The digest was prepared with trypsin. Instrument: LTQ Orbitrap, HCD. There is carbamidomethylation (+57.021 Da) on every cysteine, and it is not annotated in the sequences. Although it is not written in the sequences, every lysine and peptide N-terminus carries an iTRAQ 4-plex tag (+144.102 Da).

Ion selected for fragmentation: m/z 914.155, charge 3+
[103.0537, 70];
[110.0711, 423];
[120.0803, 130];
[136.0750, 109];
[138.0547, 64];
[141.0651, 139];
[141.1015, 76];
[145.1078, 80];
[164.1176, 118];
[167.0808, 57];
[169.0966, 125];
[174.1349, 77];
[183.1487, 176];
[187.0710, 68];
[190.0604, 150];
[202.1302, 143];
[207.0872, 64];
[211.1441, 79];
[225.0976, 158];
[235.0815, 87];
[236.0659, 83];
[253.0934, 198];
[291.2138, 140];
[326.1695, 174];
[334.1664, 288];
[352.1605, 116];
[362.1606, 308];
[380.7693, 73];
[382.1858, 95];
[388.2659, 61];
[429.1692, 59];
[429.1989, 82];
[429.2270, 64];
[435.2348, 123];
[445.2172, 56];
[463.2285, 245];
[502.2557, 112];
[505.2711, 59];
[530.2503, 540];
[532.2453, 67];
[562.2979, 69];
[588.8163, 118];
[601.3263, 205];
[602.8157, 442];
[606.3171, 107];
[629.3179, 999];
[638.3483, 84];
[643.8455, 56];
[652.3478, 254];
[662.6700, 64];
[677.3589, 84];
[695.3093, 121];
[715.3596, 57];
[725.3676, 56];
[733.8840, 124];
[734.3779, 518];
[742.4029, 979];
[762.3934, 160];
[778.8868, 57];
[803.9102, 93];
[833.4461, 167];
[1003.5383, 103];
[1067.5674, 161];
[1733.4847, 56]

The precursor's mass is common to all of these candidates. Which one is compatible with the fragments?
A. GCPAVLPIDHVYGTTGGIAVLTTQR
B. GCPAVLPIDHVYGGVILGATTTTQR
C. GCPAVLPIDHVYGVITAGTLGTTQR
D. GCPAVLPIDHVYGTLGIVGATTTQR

Selected: D, GCPAVLPIDHVYGTLGIVGATTTQR.

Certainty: almost certain, 99%
Fragment assignments:
ion	m/z
imm H	110.0711
imm Y	136.0750
int. PA-CO	141.1015
cleaved tag	145.1078
int. PA	169.0966
a1	174.1349
int. LP-CO	183.1487
b1	202.1302
int. LP	211.1441
int. DH-CO	225.0976
int. DH	253.0934
int. PID	326.1695
a2	334.1664
int. DHV	352.1605
b2	362.1606
int. PIDH	463.2285
a4	502.2557
y4	505.2711
b4	530.2503
int. PIDHV	562.2979
a5	601.3263
b10²⁺	602.8157
y5	606.3171
b5	629.3179
b11²⁺	652.3478
y6	677.3589
b12²⁺	733.8840
y7	734.3779
b6	742.4029
b13²⁺	762.3934
b14-H2O²⁺	803.9102
y8	833.4461
b9	1067.5674